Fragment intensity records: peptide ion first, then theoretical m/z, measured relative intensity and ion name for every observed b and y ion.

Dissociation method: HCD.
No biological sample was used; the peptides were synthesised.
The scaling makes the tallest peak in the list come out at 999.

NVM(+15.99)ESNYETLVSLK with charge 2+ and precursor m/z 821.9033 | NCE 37
147.113 495 y1
214.119 442 b2
260.197 274 y2
347.229 999 y3
361.154 313 b3
446.297 485 y4
490.197 117 b4
559.381 256 y5
577.229 158 b5
660.429 336 y6
789.472 258 y7
952.535 187 y8
1066.578 113 y9
1153.610 204 y10
1282.652 102 y11
1429.688 29 y12

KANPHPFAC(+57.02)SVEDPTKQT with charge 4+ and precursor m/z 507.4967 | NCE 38
120.066 999 y1
200.139 92 b2
248.124 94 y2
274.651 43 b5^2
287.663 312 y5^2
314.182 58 b3
323.177 69 b6^2
345.177 51 y6^2
376.219 175 y3
396.711 417 b7^2
432.230 681 b8^2
477.267 130 y4
512.245 228 b9^2
548.294 557 b5
555.761 187 b10^2
574.320 455 y5
689.346 88 y6
792.415 99 b7
863.452 146 b8
1110.515 57 b10

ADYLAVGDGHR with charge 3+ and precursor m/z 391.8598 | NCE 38
156.593 27 y2^2
175.119 493 y1
185.103 48 y3^2
187.071 141 b2
242.617 27 y4^2
271.128 48 y5^2
312.178 47 y2
320.662 55 y6^2
350.135 87 b3
369.199 999 y3
463.219 33 b4
484.226 103 y4
541.248 879 y5
640.316 335 y6
711.353 423 y7
824.437 68 y8

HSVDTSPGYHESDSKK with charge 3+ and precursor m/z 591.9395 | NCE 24
147.113 399 y1
225.098 579 b2
324.167 86 b3
362.240 574 y3
415.704 400 y7^2
439.194 246 b4
541.239 264 b10^2
564.299 153 y5
574.273 504 y10^2
605.760 181 b11^2
627.273 196 b6
668.312 457 y12^2
693.341 259 y6
706.789 848 b13^2
725.826 186 y13^2
750.305 164 b14^2
775.360 970 y14^2
781.348 188 b8
814.353 929 b15^2
818.876 999 y15^2
830.400 221 y7
944.411 194 b9
1050.485 58 y9

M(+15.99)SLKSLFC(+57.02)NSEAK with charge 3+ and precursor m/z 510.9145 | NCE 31
147.113 176 y1
218.150 444 y2
235.075 153 b2
347.193 82 y3
348.159 105 b3
354.653 136 y6^2
428.187 124 y7^2
434.225 293 y4
548.267 581 y5
549.260 143 b9^2
563.286 121 b5
592.292 264 y10^2
648.834 71 y11^2
676.370 228 b6
692.350 81 y12^2
708.298 999 y6
823.438 58 b7
855.367 393 y7
968.451 111 y8
983.469 23 b8
1055.483 293 y9
1183.578 34 y10

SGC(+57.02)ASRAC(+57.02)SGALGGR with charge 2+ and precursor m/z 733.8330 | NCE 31
145.061 92 b2
175.119 999 y1
232.140 105 y2
289.162 347 y3
305.091 441 b3
376.129 168 b4
402.246 317 y4
473.283 116 y5
497.695 150 b10^2
530.305 275 y6
533.214 178 b11^2
617.337 330 y7
619.262 335 b6
661.806 133 y13^2
690.299 244 b7
690.317 244 y14^2
777.367 578 y8
848.404 976 y9
850.329 225 b8
937.361 145 b9
1065.420 625 b11
1178.504 660 b12
1235.526 267 b13
1292.547 415 b14